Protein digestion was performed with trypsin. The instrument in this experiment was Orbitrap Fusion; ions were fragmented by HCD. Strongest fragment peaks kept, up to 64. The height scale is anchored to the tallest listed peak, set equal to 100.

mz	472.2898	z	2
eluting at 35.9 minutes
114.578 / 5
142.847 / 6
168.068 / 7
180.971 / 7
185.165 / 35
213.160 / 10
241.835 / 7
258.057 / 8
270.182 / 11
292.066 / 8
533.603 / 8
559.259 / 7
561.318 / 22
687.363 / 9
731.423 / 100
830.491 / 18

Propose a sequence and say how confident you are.
IVGLWLSR, probability 0.99

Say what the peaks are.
[(731.423, "y(6)"), (185.165, "a(2)"), (561.318, "y(4)"), (830.491, "y(7)"), (270.182, "b(3)"), (213.160, "b(2)")]